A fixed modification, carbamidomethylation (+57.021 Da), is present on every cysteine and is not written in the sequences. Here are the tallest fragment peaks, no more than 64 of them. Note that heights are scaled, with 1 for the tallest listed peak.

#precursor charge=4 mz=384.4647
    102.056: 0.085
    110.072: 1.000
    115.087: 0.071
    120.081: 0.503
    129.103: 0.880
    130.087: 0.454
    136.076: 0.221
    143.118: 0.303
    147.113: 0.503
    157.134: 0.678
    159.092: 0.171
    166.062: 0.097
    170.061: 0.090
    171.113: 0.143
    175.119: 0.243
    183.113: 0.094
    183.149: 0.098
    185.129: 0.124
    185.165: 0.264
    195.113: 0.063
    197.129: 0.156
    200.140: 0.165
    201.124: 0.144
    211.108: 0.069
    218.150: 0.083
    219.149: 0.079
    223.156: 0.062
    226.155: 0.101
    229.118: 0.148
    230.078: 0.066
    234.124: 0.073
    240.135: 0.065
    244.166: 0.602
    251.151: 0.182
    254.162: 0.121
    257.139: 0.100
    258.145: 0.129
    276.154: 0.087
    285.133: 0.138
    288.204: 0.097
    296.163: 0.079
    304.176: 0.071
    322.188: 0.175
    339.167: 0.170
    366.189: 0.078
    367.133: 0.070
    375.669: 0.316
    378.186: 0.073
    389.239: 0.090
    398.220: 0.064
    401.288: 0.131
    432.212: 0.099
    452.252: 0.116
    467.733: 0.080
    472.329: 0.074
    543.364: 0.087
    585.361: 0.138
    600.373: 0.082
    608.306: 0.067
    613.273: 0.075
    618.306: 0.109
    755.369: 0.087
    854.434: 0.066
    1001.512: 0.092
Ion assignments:
y1 +K 147.113
y2 +E 276.154
y3 +L 389.239
y5 +ND 618.306
y6 +H 755.369
y6 2+ 378.186
y7 +V 854.434
y8 +F 1001.512
y1-H2O 129.103
y1-NH3 130.087
y2-H2O 258.145
a2 185.165
internal-ALH 322.188
internal-HND 367.133
internal-LHF 398.220
immonium E 102.056
immonium H 110.072
immonium F 120.081
Possible peptides:
#1 LVALHFVHNDLEK (prob. 0.98)
Formula: C71H111N19O19
Precursor mass error: -0.4 ppm
Bonds covered: 7 of 12
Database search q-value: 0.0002
Source protein: tRNA ligase (NCU04410, Q7RZ64)
Position in protein: 504-516
Protein's organism: Neurospora crassa
Observed mass: 1533.830 Da
Residues whose order the peaks leave open: L1-H5, N9-D10

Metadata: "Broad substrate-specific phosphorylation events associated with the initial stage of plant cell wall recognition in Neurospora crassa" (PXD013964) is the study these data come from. organism=Neurospora crassa. Peptides were produced with trypsin as the protease. Run on Q Exactive.